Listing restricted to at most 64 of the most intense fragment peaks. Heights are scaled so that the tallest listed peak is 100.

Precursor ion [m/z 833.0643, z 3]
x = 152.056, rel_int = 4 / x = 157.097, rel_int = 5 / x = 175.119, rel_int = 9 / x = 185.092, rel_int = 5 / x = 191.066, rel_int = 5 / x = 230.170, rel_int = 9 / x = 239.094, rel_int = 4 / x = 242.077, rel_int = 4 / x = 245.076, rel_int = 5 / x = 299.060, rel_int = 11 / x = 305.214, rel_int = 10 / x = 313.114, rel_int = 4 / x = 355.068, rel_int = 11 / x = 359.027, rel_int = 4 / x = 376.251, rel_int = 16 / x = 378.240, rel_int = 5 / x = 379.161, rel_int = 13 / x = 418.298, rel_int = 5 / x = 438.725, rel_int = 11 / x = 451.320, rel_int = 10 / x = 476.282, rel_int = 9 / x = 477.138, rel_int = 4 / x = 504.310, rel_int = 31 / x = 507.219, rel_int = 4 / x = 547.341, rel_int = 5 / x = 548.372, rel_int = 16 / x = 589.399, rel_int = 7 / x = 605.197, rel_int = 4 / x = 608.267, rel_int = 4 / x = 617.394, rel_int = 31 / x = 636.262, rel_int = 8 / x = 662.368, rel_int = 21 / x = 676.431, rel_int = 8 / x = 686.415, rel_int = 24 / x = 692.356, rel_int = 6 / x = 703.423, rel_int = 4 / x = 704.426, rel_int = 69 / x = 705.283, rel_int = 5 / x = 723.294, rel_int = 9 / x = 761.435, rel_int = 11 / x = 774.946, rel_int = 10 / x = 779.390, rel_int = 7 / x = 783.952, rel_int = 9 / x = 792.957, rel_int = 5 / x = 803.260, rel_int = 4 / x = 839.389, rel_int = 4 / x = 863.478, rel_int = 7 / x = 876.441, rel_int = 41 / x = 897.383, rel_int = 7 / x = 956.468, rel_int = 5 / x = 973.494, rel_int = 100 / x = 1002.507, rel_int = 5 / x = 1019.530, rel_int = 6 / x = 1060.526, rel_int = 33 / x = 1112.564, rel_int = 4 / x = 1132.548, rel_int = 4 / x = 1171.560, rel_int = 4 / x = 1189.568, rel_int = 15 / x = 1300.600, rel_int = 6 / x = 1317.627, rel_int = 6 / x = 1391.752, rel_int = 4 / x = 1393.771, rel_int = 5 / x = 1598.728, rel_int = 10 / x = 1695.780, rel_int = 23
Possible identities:
1. [TMTpro]-AQLSPPS[Phospho]DQESPPSSETSIR	confident, 98%
Modified residues: a TMTpro tag on the N-terminus and phosphorylation on S7
Theoretical neutral mass: 2496.1706 Da
Precursor error: +0.2 ppm
Bonds covered: 13 of 19
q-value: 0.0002
Neutral mass: 2496.171 Da
Residues the ladder does not order: P5-D8, S15-E16, T17-I19
Annotated peaks:
x = 152.056, rel_int = 4, label = ? / x = 157.097, rel_int = 5, label = internal SP-CO / x = 175.119, rel_int = 9, label = y1 / x = 185.092, rel_int = 5, label = internal SP / x = 191.066, rel_int = 5, label = ? / x = 230.170, rel_int = 9, label = ? / x = 239.094, rel_int = 4, label = ? / x = 242.077, rel_int = 4, label = ? / x = 245.076, rel_int = 5, label = ? / x = 299.060, rel_int = 11, label = ? / x = 305.214, rel_int = 10, label = whole tag / x = 313.114, rel_int = 4, label = ? / x = 355.068, rel_int = 11, label = ? / x = 359.027, rel_int = 4, label = ? / x = 376.251, rel_int = 16, label = b1 / x = 378.240, rel_int = 5, label = ? / x = 379.161, rel_int = 13, label = ? / x = 418.298, rel_int = 5, label = ? / x = 438.725, rel_int = 11, label = y8^2 / x = 451.320, rel_int = 10, label = ? / x = 476.282, rel_int = 9, label = y4 / x = 477.138, rel_int = 4, label = internal PPS[Phospho]D / x = 504.310, rel_int = 31, label = b2 / x = 507.219, rel_int = 4, label = ? / x = 547.341, rel_int = 5, label = ? / x = 548.372, rel_int = 16, label = ? / x = 589.399, rel_int = 7, label = a3 / x = 605.197, rel_int = 4, label = internal PPS[Phospho]DQ / x = 608.267, rel_int = 4, label = ? / x = 617.394, rel_int = 31, label = b3 / x = 636.262, rel_int = 8, label = ? / x = 662.368, rel_int = 21, label = ? / x = 676.431, rel_int = 8, label = a4 / x = 686.415, rel_int = 24, label = b4-H2O / x = 692.356, rel_int = 6, label = y6 / x = 703.423, rel_int = 4, label = ? / x = 704.426, rel_int = 69, label = b4 / x = 705.283, rel_int = 5, label = ? / x = 723.294, rel_int = 9, label = ? / x = 761.435, rel_int = 11, label = ? / x = 774.946, rel_int = 10, label = ? / x = 779.390, rel_int = 7, label = y7 / x = 783.952, rel_int = 9, label = ? / x = 792.957, rel_int = 5, label = ? / x = 803.260, rel_int = 4, label = ? / x = 839.389, rel_int = 4, label = ? / x = 863.478, rel_int = 7, label = ? / x = 876.441, rel_int = 41, label = y8 / x = 897.383, rel_int = 7, label = y16^2 / x = 956.468, rel_int = 5, label = y9-NH3 / x = 973.494, rel_int = 100, label = y9 / x = 1002.507, rel_int = 5, label = ? / x = 1019.530, rel_int = 6, label = ? / x = 1060.526, rel_int = 33, label = y10 / x = 1112.564, rel_int = 4, label = ? / x = 1132.548, rel_int = 4, label = ? / x = 1171.560, rel_int = 4, label = y11-H2O / x = 1189.568, rel_int = 15, label = y11 / x = 1300.600, rel_int = 6, label = y12-NH3 / x = 1317.627, rel_int = 6, label = y12 / x = 1391.752, rel_int = 4, label = ? / x = 1393.771, rel_int = 5, label = ? / x = 1598.728, rel_int = 10, label = y15-H3PO4 / x = 1695.780, rel_int = 23, label = y16-H3PO4

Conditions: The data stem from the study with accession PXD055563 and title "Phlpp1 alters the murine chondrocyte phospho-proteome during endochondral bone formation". The sample was prepared from Mus musculus. Experimental condition: material: chondrocytes; extract: phosphopeptide enriched (Fe-NTA); fraction: 10. The digestion used trypsin. Spectra from Orbitrap Fusion Lumos.